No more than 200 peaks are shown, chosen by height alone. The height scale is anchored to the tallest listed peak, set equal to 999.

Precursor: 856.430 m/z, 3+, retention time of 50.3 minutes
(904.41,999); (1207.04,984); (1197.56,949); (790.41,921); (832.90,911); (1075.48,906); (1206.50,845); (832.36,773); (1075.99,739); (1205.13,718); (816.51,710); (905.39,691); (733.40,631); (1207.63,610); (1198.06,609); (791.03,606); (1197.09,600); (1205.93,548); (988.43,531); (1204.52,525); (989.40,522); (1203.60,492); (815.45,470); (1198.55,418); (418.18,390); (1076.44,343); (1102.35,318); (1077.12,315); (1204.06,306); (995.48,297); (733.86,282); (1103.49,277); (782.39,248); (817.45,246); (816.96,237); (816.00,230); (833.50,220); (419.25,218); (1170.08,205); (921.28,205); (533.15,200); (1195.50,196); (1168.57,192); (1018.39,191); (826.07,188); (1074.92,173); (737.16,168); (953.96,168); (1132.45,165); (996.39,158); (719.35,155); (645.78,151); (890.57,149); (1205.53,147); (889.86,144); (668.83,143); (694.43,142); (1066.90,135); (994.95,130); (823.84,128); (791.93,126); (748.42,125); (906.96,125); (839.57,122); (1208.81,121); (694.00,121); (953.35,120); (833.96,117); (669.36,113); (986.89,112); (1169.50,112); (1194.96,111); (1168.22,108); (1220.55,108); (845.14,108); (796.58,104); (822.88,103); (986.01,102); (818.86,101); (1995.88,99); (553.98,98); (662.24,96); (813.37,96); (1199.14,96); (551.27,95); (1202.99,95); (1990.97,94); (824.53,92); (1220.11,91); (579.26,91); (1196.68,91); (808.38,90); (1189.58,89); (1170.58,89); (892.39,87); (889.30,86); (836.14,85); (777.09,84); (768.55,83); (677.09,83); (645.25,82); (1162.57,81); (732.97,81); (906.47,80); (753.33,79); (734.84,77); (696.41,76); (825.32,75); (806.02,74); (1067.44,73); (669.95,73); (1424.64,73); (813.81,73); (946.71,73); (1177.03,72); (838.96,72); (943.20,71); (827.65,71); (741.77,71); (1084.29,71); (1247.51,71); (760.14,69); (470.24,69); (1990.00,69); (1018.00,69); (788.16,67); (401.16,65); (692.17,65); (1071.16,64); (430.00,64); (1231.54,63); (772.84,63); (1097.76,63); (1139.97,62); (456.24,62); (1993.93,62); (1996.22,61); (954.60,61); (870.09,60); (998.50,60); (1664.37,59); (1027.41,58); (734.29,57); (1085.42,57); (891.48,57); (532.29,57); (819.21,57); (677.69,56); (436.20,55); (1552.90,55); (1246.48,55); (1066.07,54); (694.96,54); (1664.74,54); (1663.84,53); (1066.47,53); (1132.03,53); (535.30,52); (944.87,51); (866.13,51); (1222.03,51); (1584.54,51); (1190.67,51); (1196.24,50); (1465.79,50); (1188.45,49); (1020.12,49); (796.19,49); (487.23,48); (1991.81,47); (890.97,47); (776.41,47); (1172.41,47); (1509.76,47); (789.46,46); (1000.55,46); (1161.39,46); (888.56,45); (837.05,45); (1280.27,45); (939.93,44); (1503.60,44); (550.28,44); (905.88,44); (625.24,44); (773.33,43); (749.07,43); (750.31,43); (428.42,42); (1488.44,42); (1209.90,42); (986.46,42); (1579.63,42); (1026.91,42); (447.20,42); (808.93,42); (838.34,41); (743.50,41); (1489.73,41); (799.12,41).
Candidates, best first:
1) (+304.21)-NC(+57.02)PLDK(+304.21)ENPTQEDQDR (prob. 99%)
Formula: C93[13C]14H173N27[15N]4O39S
Share of listed intensity explained: 28%
Bond coverage: 14 of 15
Neutral mass: 2566.268 Da
Peptide ends: one end was not made by the enzyme
Order taken from the database: Q14-D15
Matched peaks: 418.18 y3, 533.15 y4, 551.27 a2, 579.26 b2, 645.25 y5-NH3, 662.24 y5, 668.83 b6++, 733.40 b7++, 789.46 b4, 790.41 y6, 832.90 y11++, 838.96 b9++, 889.86 y12++ or b10++, 904.41 b5, 905.39 b5 M+1, 946.71 y13++, 953.96 b11++, 988.43 y8, 995.48 y14++, 1018.39 b12++, 1074.92 y15++, 1075.99 b13++, 1102.35 y9, 1103.49 y9 M+1, 1197.56 b15++, 1231.54 y10, 1465.79 b7, 1663.84 y11

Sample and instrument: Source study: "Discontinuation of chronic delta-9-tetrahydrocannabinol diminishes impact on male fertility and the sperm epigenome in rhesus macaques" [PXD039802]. The sample was prepared from Macaca mulatta. The sample: run type: fraction series; material: seminal fluid; mixed conditions: pre-THC, moderate THC, heavy THC and post-discontinuation samples plus pooled reference. Proteins were digested with trypsin. MS/MS acquired on Orbitrap Fusion. Fragment m/z values are accurate only to about 0.5.